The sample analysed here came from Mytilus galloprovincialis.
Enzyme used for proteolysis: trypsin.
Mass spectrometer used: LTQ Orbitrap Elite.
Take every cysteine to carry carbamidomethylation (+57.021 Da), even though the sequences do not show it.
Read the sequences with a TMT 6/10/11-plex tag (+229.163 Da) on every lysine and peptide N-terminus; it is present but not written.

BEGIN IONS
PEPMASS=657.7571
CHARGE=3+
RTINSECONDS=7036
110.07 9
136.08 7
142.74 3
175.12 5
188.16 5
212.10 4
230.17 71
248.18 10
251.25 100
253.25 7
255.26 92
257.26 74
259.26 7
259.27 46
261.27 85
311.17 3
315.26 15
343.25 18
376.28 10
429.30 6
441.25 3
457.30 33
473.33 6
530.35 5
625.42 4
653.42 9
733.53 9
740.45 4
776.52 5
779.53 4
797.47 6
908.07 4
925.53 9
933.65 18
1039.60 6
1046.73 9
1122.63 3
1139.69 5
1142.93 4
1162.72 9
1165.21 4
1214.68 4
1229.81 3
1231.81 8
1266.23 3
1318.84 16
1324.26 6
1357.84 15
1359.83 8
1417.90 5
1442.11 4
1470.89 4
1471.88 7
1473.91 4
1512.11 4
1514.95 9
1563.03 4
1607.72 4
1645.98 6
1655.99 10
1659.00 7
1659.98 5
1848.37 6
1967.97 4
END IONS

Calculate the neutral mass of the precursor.
1970.249 Da, from (m/z − 1.00728) × 3.

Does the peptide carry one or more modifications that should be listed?
Negative.

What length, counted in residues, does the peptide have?
It has 12 residues.

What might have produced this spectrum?
LNPVSGQISLKK
Estimated probability: 0.99

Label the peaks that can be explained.
ion	m/z
cleaved tag	230.17
internal-NPV	311.17
a1	315.26
b1	343.25
y1	376.28
a2	429.30
b2	457.30
a4	625.42
b4	653.42
y2	733.53
b5	740.45
b6	797.47
b7	925.53
y4	933.65
y5	1046.73
y7	1231.81
y8	1318.84
y9	1417.90

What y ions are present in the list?
y1, y2, y4, y5, y7, y8 and y9.

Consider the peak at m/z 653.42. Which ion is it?
The identity of the m/z 653.42 peak is b4: the first 4 residues (LNPV), charge 1+.

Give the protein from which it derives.
Protocadherin Fat 4 (MGAL_10B040811, A0A8B6CNR6), residues 2217 to 2228.